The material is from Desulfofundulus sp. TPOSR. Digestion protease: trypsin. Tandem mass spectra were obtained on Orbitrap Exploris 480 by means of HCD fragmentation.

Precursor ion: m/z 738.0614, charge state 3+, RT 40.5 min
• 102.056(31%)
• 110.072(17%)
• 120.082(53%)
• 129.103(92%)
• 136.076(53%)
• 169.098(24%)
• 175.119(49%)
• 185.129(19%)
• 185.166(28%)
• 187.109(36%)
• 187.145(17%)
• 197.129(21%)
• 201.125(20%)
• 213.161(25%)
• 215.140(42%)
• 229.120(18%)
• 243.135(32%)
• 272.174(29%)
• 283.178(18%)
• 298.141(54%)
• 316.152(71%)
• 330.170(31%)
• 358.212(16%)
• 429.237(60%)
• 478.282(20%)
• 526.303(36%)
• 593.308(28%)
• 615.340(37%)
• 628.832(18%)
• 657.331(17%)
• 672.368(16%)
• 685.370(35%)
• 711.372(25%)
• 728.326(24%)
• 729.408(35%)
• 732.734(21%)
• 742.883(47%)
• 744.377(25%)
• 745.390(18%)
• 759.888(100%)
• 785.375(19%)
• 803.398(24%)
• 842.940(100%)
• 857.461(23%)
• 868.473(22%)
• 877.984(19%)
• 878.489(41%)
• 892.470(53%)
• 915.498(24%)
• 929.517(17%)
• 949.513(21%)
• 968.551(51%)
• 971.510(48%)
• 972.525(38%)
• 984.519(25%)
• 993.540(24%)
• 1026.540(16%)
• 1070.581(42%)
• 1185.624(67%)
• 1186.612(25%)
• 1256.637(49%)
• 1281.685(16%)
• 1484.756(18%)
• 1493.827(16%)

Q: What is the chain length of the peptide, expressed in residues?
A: Length: 20 residues.

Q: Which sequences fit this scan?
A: VSELVSLDLADVNLEHGFVR
Confidence: high, 99%

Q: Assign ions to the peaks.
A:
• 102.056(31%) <imm(E)>
• 110.072(17%) <imm(H)>
• 120.082(53%) <imm(F)>
• 129.103(92%) <none>
• 136.076(53%) <none>
• 169.098(24%) <b2-18>
• 175.119(49%) <y1>
• 185.129(19%) <int. LA>
• 185.166(28%) <int. LV-28>
• 187.109(36%) <b2>
• 187.145(17%) <none>
• 197.129(21%) <none>
• 201.125(20%) <int. SL>
• 213.161(25%) <int. LV>
• 215.140(42%) <int. EL-28>
• 229.120(18%) <int. LD>
• 243.135(32%) <int. EL>
• 272.174(29%) <none>
• 283.178(18%) <none>
• 298.141(54%) <b3-18>
• 316.152(71%) <b3>
• 330.170(31%) <int. SEL>
• 358.212(16%) <none>
• 429.237(60%) <b4>
• 478.282(20%) <y4>
• 526.303(36%) <none>
• 593.308(28%) <y10^2>
• 615.340(37%) <b6>
• 628.832(18%) <y11^2>
• 657.331(17%) <none>
• 672.368(16%) <none>
• 685.370(35%) <y12^2>
• 711.372(25%) <none>
• 728.326(24%) <none>
• 729.408(35%) <none>
• 732.734(21%) <none>
• 742.883(47%) <y13^2>
• 744.377(25%) <y6>
• 745.390(18%) <none>
• 759.888(100%) <none>
• 785.375(19%) <none>
• 803.398(24%) <none>
• 842.940(100%) <y15^2>
• 857.461(23%) <y7>
• 868.473(22%) <none>
• 877.984(19%) <none>
• 878.489(41%) <none>
• 892.470(53%) <y16^2>
• 915.498(24%) <none>
• 929.517(17%) <none>
• 949.513(21%) <none>
• 968.551(51%) <none>
• 971.510(48%) <y8>
• 972.525(38%) <none>
• 984.519(25%) <none>
• 993.540(24%) <none>
• 1026.540(16%) <none>
• 1070.581(42%) <y9>
• 1185.624(67%) <none>
• 1186.612(25%) <none>
• 1256.637(49%) <y11>
• 1281.685(16%) <none>
• 1484.756(18%) <y13>
• 1493.827(16%) <none>